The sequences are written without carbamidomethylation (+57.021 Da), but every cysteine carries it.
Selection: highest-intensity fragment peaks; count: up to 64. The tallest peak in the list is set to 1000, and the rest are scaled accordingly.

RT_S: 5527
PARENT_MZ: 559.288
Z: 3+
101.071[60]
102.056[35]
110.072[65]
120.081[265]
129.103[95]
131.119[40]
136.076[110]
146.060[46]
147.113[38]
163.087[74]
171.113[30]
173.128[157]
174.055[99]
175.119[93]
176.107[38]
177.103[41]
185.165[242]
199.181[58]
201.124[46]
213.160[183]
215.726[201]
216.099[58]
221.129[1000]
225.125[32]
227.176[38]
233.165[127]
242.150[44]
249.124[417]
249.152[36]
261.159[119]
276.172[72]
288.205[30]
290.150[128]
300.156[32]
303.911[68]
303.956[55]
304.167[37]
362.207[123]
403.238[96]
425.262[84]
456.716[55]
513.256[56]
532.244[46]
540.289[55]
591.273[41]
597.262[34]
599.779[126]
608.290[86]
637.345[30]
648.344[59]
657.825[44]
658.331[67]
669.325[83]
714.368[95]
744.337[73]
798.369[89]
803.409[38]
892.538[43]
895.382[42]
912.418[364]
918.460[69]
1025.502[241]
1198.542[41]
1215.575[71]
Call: TFLVW[Trp->Kynurenin]INEEDHLR
Certainty: very likely, 90%
Alternatives: n/a
Molecular formula: C76H114N20O23; Intensity explained: 69%; Bonds covered: 11 of 12; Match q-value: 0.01; From protein: Creatine kinase B-type (Ckb, Q04447); Measured neutral mass: 1674.842 Da
Fragment assignments: y1 (175.119) | y2 (288.205) | y3 (425.262) | y4 (540.289) | y5 (669.325) | y6 (798.369) | y7 (912.418) | y7++ (456.716) | y8 (1025.502) | y8++ (513.256) | y9 (1215.575) | y9++ (608.290) | y10++ (657.825) | y11++ (714.368) | b2 (249.124) | b3 (362.207) | y7-NH3 (895.382) | y9-NH3 (1198.542) | y9-NH3++ (599.779) | a2 (221.129) | internal LV-CO (185.165) | internal LV (213.160) | internal FL-CO (233.165) | internal FL (261.159) | internal W[Trp->Kynurenin]I-CO (276.172) | internal VW[Trp->Kynurenin] (290.150) | internal W[Trp->Kynurenin]I (304.167) | immonium E (102.056) | immonium H (110.072) | immonium F (120.081) | y10++ isotope (658.331)

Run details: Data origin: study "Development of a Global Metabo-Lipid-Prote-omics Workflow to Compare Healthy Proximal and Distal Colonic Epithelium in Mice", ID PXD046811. The sample was prepared from Mus musculus. Sample details: genotype: wild type; health: healthy. The digest was prepared with trypsin. Run on Q Exactive HF-X, fragmented with HCD.